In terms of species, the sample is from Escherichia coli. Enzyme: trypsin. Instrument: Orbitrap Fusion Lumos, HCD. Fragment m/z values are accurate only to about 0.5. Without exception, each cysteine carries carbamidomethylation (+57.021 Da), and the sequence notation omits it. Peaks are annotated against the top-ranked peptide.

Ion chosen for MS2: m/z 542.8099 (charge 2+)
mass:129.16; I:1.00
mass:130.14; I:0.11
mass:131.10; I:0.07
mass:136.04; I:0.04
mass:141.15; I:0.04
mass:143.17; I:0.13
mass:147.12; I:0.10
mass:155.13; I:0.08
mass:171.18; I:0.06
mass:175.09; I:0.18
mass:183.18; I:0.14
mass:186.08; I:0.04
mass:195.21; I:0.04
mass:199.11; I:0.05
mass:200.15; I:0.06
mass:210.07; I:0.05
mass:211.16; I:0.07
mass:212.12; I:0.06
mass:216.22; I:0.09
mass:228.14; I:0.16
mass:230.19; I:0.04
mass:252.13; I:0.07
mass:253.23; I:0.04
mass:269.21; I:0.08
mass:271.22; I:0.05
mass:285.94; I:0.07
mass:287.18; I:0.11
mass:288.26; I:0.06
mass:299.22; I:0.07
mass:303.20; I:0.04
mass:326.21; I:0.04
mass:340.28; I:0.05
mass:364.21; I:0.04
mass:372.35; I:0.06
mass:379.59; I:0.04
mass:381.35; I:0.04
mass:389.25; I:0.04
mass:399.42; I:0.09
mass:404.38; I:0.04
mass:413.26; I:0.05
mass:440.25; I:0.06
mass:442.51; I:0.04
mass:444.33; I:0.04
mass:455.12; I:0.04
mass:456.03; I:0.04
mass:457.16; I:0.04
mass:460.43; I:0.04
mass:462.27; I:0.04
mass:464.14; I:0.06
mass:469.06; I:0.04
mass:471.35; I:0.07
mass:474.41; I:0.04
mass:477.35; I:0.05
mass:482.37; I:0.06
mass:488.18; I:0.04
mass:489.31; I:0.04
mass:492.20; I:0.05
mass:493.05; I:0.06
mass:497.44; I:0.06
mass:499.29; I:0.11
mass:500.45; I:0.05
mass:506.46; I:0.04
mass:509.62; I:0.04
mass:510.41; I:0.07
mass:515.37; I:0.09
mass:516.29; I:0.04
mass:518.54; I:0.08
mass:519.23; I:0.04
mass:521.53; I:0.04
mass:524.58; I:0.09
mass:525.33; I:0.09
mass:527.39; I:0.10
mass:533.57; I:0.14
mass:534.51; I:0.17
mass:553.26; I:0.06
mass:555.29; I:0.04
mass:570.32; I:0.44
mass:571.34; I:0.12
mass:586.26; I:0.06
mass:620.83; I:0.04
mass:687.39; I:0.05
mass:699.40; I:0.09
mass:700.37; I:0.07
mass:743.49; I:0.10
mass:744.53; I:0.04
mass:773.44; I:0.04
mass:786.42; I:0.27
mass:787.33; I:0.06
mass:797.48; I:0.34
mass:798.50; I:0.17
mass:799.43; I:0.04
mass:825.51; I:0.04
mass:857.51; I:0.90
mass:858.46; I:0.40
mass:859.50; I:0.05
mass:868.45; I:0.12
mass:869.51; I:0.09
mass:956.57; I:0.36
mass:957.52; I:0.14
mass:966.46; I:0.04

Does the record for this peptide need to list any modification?
No modifications to list.

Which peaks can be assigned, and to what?
175.09  y1
303.20  y2
570.32  y5
699.40  y6
786.42  y7
857.51  y8
956.57  y9
228.14  b2
299.22  b3
515.37  b5
210.07  b2-H2O
211.16  b2-NH3
200.15  a2
271.22  a3
571.34  y5 isotope
787.33  y7 isotope
858.46  y8 isotope
957.52  y9 isotope

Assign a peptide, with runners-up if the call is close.
KVASEPIGQR [high, 99%]

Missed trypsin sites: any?
1 found, after K1.